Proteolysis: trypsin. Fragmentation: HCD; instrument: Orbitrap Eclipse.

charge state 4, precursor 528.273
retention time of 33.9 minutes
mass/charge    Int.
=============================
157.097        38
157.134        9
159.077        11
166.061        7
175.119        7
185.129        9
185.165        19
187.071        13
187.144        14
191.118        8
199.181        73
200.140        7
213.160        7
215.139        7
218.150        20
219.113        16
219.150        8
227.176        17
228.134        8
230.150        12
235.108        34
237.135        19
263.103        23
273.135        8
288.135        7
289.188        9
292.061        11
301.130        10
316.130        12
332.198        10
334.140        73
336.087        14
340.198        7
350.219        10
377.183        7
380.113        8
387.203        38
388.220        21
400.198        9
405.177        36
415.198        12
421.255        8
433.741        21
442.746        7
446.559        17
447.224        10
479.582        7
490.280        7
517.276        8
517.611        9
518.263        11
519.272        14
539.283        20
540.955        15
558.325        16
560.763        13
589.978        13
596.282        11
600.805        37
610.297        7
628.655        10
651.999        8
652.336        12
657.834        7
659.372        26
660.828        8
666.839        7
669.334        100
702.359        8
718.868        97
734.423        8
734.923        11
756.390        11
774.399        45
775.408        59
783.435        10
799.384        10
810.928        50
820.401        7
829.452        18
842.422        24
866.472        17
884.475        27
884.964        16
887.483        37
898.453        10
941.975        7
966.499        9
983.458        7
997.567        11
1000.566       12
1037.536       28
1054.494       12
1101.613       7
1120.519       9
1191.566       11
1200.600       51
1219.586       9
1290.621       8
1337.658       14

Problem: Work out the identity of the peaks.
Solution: {"218.150": "y2 +AK", "289.188": "y3 +A", "539.283": "y5 +YS", "966.499": "y9", "1037.536": "y10 +A", "519.272": "y10(2+)", "1200.600": "y11 +Y", "600.805": "y11(2+)", "1337.658": "y12 +H", "669.334": "y12(2+)", "446.559": "y12(3+)", "718.868": "y13(2+) +V", "479.582": "y13(3+)", "775.408": "y14(2+) +I", "517.276": "y14(3+)", "810.928": "y15(2+) +A", "540.955": "y15(3+)", "589.978": "y16(3+) +F", "941.975": "y17(2+) +D", "651.999": "y18(3+) +A", "157.097": "b2 +GV", "228.134": "b3 +A", "200.140": "a3", "332.198": "int. FAI", "334.140": "int. ADF", "350.219": "int. IVH", "400.198": "int. VHY", "405.177": "int. ADFA", "421.255": "int. AIVH", "447.224": "int. DFAI", "517.611": "y14(3+) M+1", "652.336": "y18(3+) M+1"}

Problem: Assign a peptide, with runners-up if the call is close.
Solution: GVADFAIVHYAGRVDYSAAK, 0.99